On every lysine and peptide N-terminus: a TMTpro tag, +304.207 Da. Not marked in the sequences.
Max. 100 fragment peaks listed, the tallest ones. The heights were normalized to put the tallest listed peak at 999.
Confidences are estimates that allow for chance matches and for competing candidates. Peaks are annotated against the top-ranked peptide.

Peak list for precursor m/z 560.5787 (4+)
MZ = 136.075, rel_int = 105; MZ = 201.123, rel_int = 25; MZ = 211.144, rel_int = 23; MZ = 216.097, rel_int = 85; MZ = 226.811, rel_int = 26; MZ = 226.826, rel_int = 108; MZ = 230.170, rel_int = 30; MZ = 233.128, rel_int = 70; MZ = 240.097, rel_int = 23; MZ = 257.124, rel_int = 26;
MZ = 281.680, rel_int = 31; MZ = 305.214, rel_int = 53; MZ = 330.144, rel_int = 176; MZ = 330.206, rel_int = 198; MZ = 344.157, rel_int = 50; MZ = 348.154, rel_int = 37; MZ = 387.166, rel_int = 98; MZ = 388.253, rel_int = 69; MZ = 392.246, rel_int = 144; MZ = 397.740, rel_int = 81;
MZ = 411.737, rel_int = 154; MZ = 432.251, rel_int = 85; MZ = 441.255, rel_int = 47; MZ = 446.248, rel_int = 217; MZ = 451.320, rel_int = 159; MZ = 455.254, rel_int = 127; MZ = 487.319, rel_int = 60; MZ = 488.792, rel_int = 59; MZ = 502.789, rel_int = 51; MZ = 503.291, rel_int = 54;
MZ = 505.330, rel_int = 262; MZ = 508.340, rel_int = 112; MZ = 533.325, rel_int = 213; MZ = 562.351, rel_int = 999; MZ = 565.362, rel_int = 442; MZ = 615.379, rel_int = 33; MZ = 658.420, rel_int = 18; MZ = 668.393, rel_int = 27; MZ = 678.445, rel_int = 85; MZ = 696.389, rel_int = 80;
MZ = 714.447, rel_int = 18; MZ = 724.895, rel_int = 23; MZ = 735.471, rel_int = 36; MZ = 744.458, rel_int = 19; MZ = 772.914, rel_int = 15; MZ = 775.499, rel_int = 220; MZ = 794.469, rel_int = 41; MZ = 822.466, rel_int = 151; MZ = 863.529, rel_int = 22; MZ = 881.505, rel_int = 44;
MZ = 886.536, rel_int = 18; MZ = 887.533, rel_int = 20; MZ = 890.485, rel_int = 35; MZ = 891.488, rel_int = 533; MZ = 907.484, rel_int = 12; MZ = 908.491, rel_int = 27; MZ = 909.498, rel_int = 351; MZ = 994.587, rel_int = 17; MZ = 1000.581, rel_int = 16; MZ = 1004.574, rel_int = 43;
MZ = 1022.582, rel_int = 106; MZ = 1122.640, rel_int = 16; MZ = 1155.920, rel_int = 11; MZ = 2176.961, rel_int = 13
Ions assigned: 451.320 -> y1, 508.340 -> y2, 565.362 -> y3, 678.445 -> y4, 775.499 -> y5, 388.253 -> y5++, 392.246 -> b1, 505.330 -> b2, 562.351 -> b3, 822.466 -> b5, 909.498 -> b6, 1022.582 -> b7, 886.536 -> y6-NH3, 487.319 -> b2-H2O, 891.488 -> b6-H2O, 1004.574 -> b7-H2O, 794.469 -> a5, 881.505 -> a6, 994.587 -> a7, 201.123 -> internal SL, 211.144 -> internal PL, 216.097 -> internal SQ, 257.124 -> internal QQ, 330.144 -> internal PYS-H2O, 344.157 -> internal SQQ, 348.154 -> internal PYS, 136.075 -> Imm-Y, 305.214 -> whole tag, 887.533 -> y6-NH3 isotope
Likeliest peptide: SIGPYSLVSQQPLGGK, confident
Theoretical neutral mass: 2238.2869 Da | Precursor mass error: -0.5 ppm | Matched intensity: 68% | Source protein: DNA-directed RNA polymerase subunit beta (rpoB, Q6MJ09) | Location: 1284-1299 | Species: Bdellovibrio bacteriovorus | Precursor neutral mass: 2238.286 Da | Order not fixed by the main ion series: P4-Y5, V8-Q11

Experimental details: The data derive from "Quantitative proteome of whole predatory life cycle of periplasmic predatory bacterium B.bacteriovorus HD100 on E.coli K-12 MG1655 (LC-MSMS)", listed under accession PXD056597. Organism: Bdellovibrio bacteriovorus HD100. Sample conditions: strain: HD100 and K-12 MG1655; material: cell pellet; genotype: wild type; medium: Ca/HEPES buffer. Digestion was done with trypsin. Instrument: Orbitrap Fusion Lumos.